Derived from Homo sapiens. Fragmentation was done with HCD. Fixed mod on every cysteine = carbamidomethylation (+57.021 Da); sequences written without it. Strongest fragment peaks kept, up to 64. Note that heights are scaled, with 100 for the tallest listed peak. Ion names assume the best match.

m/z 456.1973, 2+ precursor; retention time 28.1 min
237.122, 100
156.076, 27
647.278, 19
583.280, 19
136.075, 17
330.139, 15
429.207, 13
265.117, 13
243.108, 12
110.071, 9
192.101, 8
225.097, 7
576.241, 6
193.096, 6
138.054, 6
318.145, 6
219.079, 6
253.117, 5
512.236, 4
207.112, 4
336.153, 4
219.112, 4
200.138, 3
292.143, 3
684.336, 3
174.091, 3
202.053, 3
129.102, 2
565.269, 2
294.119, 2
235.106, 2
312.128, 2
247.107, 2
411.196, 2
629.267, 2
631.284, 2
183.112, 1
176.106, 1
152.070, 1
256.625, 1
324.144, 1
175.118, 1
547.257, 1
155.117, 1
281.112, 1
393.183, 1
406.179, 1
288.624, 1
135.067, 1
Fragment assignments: y1 +H (156.076) | y2 +S (243.108) | y3 +S (330.139) | y4 +V (429.207) | y5 +M[Oxidation] (576.241) | y5^2 (288.624) | y6 +A (647.278) | y6^2 (324.144) | b2 +TY (265.117) | b3 +A (336.153) | y2-H2O (225.097) | y3-H2O (312.128) | y4-H2O (411.196) | y5-CH4SO^2 (256.625) | y6-CH4SO (583.280) | y6-H2O (629.267) | y6-CH4SO^2 (292.143) | b2-H2O (247.107) | b3-H2O (318.145) | a2 (237.122) | internal YA-CO (207.112) | internal AM[Oxidation] (219.079) | internal YA (235.106) | imm H (110.071) | imm Y (136.075)
Likeliest peptide: TYAM[Oxidation]VSSH (99%)
PTMs: oxidation on M4
Error: -5.9 ppm
Taxon: Homo sapiens
Measured neutral mass: 910.380 Da
Order taken from the database: T1-Y2